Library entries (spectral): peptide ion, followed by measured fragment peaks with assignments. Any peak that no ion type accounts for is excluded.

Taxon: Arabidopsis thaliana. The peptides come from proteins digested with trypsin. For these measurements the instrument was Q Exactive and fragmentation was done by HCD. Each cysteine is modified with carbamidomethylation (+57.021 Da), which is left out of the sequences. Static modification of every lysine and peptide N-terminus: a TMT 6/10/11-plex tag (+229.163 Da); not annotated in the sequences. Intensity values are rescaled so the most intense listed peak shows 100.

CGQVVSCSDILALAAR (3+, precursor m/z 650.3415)
peak 133.043 / 19 <imm C(cam)>
peak 158.092 / 10 <y1-NH3>
peak 175.118 / 28 <y1>
peak 230.169 / 100 <cleaved tag>
peak 246.157 / 10 <y2>
peak 317.196 / 24 <y3>
peak 390.199 / 12 <b1>
peak 430.279 / 19 <y4>
peak 447.224 / 14 <b2>
peak 501.312 / 36 <y5>
peak 547.292 / 10 <a3>
peak 575.277 / 81 <b3>
peak 614.396 / 40 <y6>
peak 629.342 / 87 <y12-H2O^2+>
peak 646.359 / 24 <a4>
peak 674.348 / 79 <b4>
peak 727.481 / 20 <y7>
peak 773.411 / 28 <b5>
peak 842.498 / 16 <y8>
peak 860.459 / 21 <b6>
peak 929.537 / 14 <y9>
peak 1176.608 / 17 <y11>
peak 1177.603 / 23 <y11 iso1>
How sure: 99%

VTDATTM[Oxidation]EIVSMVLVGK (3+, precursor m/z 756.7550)
peak 230.169 / 77 <cleaved tag>
peak 376.274 / 100 <y1>
peak 433.295 / 62 <y2>
peak 532.364 / 29 <y3>
peak 545.311 / 8 <b3>
peak 645.448 / 26 <y4>
peak 717.399 / 17 <b5>
peak 744.520 / 10 <y5>
peak 800.438 / 8 <b6-H2O>
peak 818.441 / 19 <b6>
peak 1094.520 / 20 <b8>
How sure: 98%

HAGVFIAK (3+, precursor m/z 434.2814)
peak 110.072 / 12 <imm H>
peak 120.081 / 92 <imm F>
peak 184.119 / 3 <b1^2+>
peak 219.637 / 10 <b2^2+>
peak 230.172 / 38 <cleaved tag>
peak 248.149 / 31 <b3^2+>
peak 297.684 / 12 <b4^2+>
peak 339.236 / 3 <a1>
peak 367.231 / 22 <b1>
peak 376.277 / 43 <y1>
peak 410.271 / 1 <a2>
peak 438.268 / 13 <b2>
peak 447.315 / 100 <y2>
peak 495.290 / 61 <b3>
peak 560.400 / 28 <y3>
peak 566.363 / 22 <a4>
peak 594.359 / 54 <b4>
peak 707.466 / 8 <y4>
peak 708.479 / 2 <y4 iso1>
peak 713.432 / 8 <a5>
peak 741.429 / 17 <b5>
How sure: 99%

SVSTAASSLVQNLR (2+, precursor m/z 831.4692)
peak 158.091 / 11 <y1-NH3>
peak 175.118 / 66 <y1>
peak 230.169 / 100 <cleaved tag>
peak 289.206 / 22 <a1>
peak 317.201 / 63 <b1>
peak 388.277 / 19 <a2>
peak 416.269 / 25 <b2>
peak 503.300 / 19 <b3>
peak 530.306 / 8 <y4>
peak 604.346 / 17 <b4>
peak 675.383 / 22 <b5>
peak 746.421 / 15 <b6>
peak 902.474 / 15 <b8-H2O>
peak 916.520 / 9 <y8>
peak 920.484 / 17 <b8>
peak 921.493 / 17 <b8 iso1>
peak 987.544 / 15 <y9>
peak 988.558 / 15 <y9 iso1>
peak 1033.569 / 11 <b9>
peak 1058.583 / 13 <y10>
peak 1159.635 / 8 <y11>
peak 1246.668 / 12 <y12>
peak 1345.730 / 8 <y13>
How sure: 99%

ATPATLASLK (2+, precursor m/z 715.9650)
peak 230.174 / 100 <cleaved tag>
peak 273.217 / 16 <a1>
peak 301.212 / 28 <b1>
peak 374.267 / 10 <a2>
peak 376.281 / 49 <y1>
peak 402.259 / 29 <b2>
peak 489.368 / 13 <y2>
peak 576.403 / 15 <y3>
peak 647.447 / 12 <y4>
peak 671.401 / 9 <b5>
peak 760.531 / 6 <y5>
peak 861.580 / 6 <y6>
peak 942.560 / 6 <b8>
peak 1029.667 / 19 <y8>
How sure: 99%

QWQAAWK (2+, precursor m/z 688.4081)
peak 159.095 / 6 <imm W>
peak 230.174 / 100 <cleaved tag>
peak 315.152 / 5 <int WQ>
peak 330.239 / 16 <a1>
peak 358.234 / 42 <b1>
peak 376.282 / 49 <y1>
peak 516.324 / 6 <a2>
peak 544.316 / 13 <b2>
peak 562.365 / 26 <y2>
peak 633.405 / 20 <y3>
peak 672.378 / 25 <b3>
peak 679.901 / 9 <precursor-NH3^2+>
peak 680.406 / 11 <precursor-NH3^2+ iso1>
peak 704.440 / 19 <y4>
peak 743.416 / 24 <b4>
peak 814.456 / 28 <b5>
peak 832.504 / 10 <y5>
peak 1000.537 / 6 <b6>
peak 1018.579 / 16 <y6>
How sure: 99%